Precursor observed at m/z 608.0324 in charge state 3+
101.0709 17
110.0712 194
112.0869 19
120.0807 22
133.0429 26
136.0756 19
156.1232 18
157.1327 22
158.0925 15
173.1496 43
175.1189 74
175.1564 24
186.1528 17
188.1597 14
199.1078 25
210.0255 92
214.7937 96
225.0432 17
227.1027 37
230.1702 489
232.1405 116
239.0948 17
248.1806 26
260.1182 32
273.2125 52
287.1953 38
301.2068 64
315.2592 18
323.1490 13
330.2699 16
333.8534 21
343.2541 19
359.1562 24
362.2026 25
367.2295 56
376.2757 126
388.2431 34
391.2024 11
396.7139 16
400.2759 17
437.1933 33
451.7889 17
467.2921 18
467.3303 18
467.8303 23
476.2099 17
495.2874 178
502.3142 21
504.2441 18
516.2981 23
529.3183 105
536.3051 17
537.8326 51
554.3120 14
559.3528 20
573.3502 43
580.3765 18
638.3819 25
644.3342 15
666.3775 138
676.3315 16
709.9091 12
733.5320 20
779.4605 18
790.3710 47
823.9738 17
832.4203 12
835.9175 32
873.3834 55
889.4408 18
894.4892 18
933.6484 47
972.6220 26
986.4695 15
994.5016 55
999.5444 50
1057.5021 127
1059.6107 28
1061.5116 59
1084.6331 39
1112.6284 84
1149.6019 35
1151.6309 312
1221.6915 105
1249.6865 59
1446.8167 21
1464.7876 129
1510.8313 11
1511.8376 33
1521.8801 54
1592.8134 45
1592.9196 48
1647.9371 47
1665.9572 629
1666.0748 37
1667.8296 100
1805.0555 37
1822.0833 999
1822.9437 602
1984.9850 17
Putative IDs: {"[TMT6plex]-ASQC[Carbamidomethyl]NVSLK[TMT6plex]K[TMT6plex]": "90%"}
Modified residues: a TMT 6/10/11-plex tag on the N-terminus, carbamidomethylation on C4, a TMT 6/10/11-plex tag on K9 and a TMT 6/10/11-plex tag on K10
Molecular formula: C70[13C]12H143N18[15N]3O22S
Theoretical neutral mass: 1821.0751 Da
Precursor error: +0.2 ppm
Bonds covered: 8 of 9
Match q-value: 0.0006
Taxon: Homo sapiens
Ion assignments: 101.0709 immonium Q, 133.0429 immonium C(cam), 230.1702 cleaved tag, 273.2125 a1, 301.2068 b1, 376.2757 y1, 388.2431 b2, 467.3303 y4 2+, 516.2981 b3, 676.3315 b4, 733.5320 y2, 790.3710 b5, 889.4408 b6, 933.6484 y4, 1446.8167 b9, 1521.8801 y9, 1822.0833 precursor

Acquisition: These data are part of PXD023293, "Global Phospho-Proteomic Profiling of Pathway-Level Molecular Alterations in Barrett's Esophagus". Organism of origin: Homo sapiens. Conditions of this sample: material: esophageal biopsy; multiplexed: Barrett's esophagus, paired adjacent normal and non-Barrett's control biopsies. Cleavage enzyme: trypsin. Instrument: Q Exactive HF-X. Note that fragments of known charge are reported as if singly charged.